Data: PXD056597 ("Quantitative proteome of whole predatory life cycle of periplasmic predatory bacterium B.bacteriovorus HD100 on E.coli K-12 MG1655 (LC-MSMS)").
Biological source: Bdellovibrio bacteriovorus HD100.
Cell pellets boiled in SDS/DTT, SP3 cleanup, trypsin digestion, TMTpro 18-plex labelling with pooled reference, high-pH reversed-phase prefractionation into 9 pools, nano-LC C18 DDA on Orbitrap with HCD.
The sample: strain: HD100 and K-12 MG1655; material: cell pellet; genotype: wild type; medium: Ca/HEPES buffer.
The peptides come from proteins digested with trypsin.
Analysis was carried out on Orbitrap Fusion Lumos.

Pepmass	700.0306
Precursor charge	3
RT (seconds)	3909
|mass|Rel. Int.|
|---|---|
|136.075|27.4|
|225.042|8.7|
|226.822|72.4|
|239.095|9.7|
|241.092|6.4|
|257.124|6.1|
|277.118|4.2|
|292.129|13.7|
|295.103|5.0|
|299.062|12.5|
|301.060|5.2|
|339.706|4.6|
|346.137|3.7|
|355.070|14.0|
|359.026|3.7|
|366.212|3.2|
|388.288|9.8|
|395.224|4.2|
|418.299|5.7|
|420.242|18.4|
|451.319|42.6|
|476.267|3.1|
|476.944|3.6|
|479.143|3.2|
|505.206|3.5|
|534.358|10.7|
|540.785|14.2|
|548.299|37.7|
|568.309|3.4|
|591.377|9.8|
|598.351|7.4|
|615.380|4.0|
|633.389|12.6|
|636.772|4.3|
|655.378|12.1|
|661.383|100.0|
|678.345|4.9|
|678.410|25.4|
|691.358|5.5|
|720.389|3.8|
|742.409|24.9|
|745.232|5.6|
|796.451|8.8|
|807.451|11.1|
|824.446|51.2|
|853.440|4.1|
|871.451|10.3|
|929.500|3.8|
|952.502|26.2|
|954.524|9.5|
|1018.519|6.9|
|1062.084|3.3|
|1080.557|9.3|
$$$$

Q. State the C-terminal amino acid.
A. The residue is lysine (K).

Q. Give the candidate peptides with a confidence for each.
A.
1. [+304.2071]-DQLYQQFESGM[+15.9949]K[+304.2071]: 0.99

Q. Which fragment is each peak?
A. y1 451.32, y2 598.35, y3 655.38, y4 742.41, y5 871.45, y6 1018.52, b1 420.24, b2 548.30, b3 661.38, b4 824.45, b5 952.50, b6 1080.56, y2-CH4SO 534.36, y3-CH4SO 591.38, y4-CH4SO 678.41, y5-CH4SO 807.45, y5-H2O 853.44, y6-CH4SO 954.52, a3 633.39, a4 796.45, QQ internal 257.12, FE internal 277.12, YQ internal 292.13, Y immonium 136.08

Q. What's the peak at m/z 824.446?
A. At m/z 824.446 the ion is b4, which denotes the first 4 residues (DQLY), charge 1+.

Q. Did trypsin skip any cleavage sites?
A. No, none.

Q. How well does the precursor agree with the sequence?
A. The m/z calculates to 700.0305, so the error is +0.1 ppm.

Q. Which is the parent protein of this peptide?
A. arsenite-transporting ATPase (Bd3762, Q6MH03), residues 311 to 322.